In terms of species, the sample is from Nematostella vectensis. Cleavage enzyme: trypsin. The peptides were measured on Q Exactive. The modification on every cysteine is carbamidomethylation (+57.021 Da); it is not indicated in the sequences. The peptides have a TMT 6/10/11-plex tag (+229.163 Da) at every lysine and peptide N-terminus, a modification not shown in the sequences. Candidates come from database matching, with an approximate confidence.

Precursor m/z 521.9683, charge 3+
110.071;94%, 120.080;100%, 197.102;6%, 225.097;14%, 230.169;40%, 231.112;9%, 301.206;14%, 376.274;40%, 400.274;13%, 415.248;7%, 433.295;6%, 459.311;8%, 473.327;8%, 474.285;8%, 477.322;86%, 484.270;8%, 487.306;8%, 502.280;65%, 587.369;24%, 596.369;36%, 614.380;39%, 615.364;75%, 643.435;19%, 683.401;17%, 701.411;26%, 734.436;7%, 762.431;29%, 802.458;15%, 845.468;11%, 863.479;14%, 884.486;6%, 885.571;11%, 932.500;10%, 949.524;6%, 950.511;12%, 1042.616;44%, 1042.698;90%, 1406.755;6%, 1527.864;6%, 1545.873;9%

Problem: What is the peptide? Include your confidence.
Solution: GAGSIFTSHTK, very high, 98%

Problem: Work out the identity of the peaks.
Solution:
110.07	H immonium
120.08	F immonium
197.10	SH-CO internal
225.10	SH internal
230.17	whole tag
376.27	y1
415.25	b3
459.31	y2-H2O
474.29	a4
477.32	y2
484.27	b4-H2O
502.28	b4
587.37	a5
596.37	y3-H2O
614.38	y3
615.36	b5
683.40	y4-H2O
701.41	y4
734.44	a6
762.43	b6
802.46	y5
845.47	b7-H2O
863.48	b7
932.50	b8-H2O
949.52	y6
950.51	b8